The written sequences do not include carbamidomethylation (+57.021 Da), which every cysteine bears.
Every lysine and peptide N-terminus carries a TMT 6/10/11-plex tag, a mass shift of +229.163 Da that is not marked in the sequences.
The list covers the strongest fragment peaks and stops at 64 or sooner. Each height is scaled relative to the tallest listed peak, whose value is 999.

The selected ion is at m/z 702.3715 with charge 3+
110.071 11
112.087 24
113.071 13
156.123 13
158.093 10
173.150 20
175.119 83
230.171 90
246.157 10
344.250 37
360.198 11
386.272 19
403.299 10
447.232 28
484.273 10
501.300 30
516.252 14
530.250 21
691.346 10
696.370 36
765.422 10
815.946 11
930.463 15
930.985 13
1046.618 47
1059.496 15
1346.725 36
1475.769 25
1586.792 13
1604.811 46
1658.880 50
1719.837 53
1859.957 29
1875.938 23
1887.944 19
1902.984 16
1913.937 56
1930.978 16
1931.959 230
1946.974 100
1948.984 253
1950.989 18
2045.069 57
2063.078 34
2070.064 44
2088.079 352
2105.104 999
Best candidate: RDEEGNEIKESNAR 0.99
Bond coverage: 10 of 13
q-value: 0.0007
Source protein: RNA polymerase-associated protein LEO1 (LEO1, Q8WVC0)
Residues the ladder does not order: G5-E7, I8-K9
Marked peaks: precursor 2105.104, intact tag 230.171, y1 175.119, y13 1719.837, b10 1658.880, y7 1046.618, y12 1604.811, y10 1346.725, precursor-H2O(3+) 696.370, b2 501.300, b12 1859.957, y4 447.232, y11 1475.769, Imm-R-NH3 112.087, b7(2+) 530.250, b1 386.272, b13 1930.978, b7 1059.496, y12-H2O 1586.792, y3 360.198, y1-NH3 158.093, b2-NH3 484.273, b9(2+) 765.422, y2 246.157

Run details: Derived from Homo sapiens. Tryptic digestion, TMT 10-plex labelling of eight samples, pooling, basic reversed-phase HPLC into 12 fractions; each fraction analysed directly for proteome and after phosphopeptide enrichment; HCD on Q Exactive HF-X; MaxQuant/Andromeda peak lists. The peptides come from proteins digested with trypsin. Measurements were performed with Q Exactive HF-X as the instrument. These are deconvoluted peaks, so an ion of higher charge, the precursor included, can appear at its 1+ m/z.